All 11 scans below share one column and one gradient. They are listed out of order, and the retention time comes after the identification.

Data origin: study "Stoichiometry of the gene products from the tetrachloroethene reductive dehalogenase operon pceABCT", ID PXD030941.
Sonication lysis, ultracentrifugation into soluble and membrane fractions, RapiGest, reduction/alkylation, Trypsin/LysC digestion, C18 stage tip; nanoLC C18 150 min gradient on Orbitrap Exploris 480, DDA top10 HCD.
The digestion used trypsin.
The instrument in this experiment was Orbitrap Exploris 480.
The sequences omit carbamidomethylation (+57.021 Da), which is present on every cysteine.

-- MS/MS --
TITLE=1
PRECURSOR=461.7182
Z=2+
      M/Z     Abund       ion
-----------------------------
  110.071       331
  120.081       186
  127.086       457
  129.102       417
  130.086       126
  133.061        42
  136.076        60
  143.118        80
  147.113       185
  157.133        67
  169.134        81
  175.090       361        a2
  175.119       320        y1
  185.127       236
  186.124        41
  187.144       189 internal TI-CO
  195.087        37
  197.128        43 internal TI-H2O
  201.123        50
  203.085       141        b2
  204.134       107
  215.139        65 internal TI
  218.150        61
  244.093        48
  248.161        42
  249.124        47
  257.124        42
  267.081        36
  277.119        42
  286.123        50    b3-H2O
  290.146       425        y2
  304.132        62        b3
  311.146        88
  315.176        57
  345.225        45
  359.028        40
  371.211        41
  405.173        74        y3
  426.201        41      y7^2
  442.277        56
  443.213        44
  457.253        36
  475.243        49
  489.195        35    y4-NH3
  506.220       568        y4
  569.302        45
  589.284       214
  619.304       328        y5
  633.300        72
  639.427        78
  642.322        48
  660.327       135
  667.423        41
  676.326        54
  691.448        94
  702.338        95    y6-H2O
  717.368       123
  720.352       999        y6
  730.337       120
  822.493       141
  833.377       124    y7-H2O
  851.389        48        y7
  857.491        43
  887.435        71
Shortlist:
#1 AMTITDDR: secure, 99%
Recorded at 41.2 min

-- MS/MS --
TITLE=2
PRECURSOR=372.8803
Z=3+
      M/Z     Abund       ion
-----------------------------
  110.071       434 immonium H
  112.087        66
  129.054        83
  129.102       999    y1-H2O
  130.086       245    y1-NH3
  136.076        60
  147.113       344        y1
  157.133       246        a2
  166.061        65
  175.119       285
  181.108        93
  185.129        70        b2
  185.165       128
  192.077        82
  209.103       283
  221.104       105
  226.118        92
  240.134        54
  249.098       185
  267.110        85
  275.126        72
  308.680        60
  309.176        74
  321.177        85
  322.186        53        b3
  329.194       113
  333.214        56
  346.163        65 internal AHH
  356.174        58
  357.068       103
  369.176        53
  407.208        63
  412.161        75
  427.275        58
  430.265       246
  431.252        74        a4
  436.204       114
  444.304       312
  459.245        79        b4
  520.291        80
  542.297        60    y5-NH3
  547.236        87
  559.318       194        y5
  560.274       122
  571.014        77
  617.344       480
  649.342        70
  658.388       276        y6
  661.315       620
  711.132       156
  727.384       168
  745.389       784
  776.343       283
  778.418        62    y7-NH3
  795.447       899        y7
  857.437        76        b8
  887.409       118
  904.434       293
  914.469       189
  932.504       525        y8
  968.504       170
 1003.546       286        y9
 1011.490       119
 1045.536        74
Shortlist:
#1 LAHHVNQGLK: secure, 99%
Recorded at 30.4 min

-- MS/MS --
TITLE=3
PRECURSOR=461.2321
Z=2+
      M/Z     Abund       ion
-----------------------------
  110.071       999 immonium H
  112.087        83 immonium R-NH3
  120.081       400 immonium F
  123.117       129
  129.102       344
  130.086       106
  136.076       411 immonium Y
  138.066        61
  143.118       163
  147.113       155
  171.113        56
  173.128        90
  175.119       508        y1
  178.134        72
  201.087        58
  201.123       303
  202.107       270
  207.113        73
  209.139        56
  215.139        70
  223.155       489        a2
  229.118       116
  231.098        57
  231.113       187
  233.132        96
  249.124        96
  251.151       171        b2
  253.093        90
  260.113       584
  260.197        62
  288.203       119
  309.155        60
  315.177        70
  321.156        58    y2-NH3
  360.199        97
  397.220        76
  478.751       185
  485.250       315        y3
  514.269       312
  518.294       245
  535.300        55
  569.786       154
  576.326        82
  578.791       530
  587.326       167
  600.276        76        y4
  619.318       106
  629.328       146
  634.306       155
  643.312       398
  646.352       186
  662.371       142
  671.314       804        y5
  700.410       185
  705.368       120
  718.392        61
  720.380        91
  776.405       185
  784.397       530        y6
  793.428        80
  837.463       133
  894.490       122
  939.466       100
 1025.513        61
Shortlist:
#1 HIADFYR: secure, 99%
Recorded at 45.7 min

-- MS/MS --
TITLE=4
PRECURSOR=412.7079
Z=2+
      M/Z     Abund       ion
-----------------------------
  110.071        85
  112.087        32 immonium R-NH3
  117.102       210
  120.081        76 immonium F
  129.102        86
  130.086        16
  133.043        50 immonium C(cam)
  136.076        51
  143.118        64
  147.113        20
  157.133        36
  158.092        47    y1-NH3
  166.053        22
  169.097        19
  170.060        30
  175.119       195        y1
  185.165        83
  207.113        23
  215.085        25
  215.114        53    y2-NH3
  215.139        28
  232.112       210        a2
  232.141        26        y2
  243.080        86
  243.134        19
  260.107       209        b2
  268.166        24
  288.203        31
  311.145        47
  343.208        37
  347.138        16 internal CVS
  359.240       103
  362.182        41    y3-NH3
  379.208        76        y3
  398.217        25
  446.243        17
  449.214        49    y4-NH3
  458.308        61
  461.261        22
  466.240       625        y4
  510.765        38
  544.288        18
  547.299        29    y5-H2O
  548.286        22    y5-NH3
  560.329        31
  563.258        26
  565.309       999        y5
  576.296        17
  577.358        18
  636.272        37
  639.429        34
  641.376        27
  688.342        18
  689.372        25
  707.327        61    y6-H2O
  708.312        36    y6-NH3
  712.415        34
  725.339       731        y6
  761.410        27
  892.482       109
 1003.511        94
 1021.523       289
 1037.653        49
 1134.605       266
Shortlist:
#1 VCVSFGR: secure, 99%
Recorded at 48.4 min

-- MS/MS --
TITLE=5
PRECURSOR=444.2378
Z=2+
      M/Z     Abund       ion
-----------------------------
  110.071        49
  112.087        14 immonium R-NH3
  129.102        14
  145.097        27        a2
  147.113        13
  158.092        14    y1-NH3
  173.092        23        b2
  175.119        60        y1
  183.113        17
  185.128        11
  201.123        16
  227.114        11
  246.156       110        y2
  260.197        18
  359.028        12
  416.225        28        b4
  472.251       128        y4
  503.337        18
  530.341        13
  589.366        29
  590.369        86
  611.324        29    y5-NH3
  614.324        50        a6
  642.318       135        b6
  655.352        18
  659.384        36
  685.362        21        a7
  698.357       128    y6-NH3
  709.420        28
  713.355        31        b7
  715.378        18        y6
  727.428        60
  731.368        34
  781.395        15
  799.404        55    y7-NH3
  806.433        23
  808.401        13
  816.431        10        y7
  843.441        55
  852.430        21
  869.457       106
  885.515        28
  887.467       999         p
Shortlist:
#1 ATSRPEAR: secure, 99%
Recorded at 35.2 min

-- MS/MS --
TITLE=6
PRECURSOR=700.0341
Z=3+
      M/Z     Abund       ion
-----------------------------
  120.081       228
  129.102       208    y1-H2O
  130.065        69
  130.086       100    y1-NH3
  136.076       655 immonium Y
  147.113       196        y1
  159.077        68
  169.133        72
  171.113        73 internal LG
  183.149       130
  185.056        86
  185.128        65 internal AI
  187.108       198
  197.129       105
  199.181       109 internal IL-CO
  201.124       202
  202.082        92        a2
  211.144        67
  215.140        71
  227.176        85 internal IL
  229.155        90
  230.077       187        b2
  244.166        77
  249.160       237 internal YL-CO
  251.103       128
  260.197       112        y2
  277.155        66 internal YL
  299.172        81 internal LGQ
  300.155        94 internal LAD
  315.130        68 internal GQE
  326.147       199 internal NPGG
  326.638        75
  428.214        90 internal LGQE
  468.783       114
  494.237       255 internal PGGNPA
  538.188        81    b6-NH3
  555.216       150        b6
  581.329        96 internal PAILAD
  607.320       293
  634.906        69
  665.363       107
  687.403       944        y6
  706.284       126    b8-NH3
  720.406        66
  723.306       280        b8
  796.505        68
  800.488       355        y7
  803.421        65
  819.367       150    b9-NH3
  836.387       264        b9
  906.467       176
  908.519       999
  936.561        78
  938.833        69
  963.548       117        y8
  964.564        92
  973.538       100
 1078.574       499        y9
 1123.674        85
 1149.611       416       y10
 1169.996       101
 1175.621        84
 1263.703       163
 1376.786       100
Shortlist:
#1 DNPGGNPAILADYLGQEILK: secure, 99%
Recorded at 76.2 min

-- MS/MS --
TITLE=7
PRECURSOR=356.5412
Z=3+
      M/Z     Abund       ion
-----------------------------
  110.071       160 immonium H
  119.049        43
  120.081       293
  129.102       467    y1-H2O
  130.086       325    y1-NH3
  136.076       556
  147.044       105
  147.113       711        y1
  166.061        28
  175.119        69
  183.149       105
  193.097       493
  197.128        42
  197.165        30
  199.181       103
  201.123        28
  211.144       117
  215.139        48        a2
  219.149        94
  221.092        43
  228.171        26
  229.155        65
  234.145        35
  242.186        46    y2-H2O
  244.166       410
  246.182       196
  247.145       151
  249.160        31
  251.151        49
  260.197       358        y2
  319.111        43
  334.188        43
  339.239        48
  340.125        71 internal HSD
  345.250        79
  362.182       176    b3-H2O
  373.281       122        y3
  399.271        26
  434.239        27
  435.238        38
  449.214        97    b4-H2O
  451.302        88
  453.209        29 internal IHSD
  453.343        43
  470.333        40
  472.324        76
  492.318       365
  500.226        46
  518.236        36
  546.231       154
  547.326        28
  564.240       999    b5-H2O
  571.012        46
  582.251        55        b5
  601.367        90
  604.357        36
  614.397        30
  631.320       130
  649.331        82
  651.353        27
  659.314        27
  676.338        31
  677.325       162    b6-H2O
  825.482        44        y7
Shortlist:
#1 EIHSDLILK: secure, 99%
Recorded at 51.0 min

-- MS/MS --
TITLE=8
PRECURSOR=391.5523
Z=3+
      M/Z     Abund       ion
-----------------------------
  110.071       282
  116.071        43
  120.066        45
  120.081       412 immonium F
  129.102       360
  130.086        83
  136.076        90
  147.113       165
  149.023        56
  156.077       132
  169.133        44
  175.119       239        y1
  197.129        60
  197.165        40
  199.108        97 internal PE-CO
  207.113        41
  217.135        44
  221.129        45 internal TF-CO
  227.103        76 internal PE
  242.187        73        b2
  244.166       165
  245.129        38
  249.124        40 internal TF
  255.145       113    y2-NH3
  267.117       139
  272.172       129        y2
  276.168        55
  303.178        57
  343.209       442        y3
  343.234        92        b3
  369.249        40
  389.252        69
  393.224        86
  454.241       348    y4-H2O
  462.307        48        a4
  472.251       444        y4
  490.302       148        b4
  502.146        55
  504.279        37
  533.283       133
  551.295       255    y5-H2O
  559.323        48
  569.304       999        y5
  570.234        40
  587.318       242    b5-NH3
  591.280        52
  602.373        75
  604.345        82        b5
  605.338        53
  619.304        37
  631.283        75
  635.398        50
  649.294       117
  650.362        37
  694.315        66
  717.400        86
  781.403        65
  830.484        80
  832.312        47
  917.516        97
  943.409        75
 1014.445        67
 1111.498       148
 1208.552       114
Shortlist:
#1 KLTFNPEAPR: secure, 99%
Recorded at 47.8 min

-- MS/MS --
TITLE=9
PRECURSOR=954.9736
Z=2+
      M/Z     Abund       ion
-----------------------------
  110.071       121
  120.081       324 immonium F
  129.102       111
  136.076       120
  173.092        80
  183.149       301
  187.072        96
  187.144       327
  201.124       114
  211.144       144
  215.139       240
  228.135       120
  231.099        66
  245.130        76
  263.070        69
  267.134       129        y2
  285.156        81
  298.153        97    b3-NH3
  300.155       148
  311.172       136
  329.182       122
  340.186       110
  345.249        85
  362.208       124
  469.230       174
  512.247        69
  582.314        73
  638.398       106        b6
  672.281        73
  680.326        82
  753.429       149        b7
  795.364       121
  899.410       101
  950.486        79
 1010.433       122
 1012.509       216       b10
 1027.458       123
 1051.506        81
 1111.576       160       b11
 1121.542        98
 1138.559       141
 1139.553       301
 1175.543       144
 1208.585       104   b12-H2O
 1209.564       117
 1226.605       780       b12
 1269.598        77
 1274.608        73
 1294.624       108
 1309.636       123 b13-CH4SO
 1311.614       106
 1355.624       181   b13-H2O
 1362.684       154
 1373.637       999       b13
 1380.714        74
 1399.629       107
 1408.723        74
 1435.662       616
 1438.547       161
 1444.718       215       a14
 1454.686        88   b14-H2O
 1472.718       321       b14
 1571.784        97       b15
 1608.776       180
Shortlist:
#1 TRGPLLDSGDVDM(ox)VVATF: secure, 99%
Recorded at 69.3 min

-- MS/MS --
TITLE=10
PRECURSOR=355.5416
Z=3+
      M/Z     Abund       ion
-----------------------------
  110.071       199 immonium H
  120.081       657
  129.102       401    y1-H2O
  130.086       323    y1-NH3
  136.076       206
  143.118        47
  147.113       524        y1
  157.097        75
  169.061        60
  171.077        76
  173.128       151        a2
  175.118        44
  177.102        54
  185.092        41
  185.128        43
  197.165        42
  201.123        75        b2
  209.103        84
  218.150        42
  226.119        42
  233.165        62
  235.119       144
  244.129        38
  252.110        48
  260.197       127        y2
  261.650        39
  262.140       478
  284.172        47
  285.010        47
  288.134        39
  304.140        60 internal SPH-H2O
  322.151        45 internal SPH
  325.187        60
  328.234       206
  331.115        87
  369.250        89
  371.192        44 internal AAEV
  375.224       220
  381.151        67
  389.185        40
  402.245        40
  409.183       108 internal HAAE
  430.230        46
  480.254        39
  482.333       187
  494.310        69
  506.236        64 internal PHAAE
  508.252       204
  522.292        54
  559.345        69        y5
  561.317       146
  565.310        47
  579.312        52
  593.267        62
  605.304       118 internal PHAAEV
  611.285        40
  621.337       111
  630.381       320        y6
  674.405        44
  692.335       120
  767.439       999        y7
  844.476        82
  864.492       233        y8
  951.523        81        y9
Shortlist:
#1 LSPHAAEVIK: secure, 99%
Recorded at 42.3 min

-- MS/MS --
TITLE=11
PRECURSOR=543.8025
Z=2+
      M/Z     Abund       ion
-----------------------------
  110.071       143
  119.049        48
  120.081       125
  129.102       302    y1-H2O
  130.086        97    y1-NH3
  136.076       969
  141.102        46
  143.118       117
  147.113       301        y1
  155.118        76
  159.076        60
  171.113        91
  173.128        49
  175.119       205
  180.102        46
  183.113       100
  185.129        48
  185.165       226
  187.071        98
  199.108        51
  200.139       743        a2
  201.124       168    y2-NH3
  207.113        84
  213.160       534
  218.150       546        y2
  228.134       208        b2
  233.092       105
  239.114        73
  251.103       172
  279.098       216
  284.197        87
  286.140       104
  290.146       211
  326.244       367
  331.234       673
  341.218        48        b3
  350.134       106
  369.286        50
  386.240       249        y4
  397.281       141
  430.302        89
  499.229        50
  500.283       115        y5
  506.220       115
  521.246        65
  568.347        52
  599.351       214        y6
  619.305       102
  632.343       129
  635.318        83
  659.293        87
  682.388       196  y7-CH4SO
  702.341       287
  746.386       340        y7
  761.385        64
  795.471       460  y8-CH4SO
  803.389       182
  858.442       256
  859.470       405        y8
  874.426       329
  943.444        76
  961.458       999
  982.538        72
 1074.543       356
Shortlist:
#1 NIIM(ox)VNPAAK: secure, 99%
Recorded at 50.7 min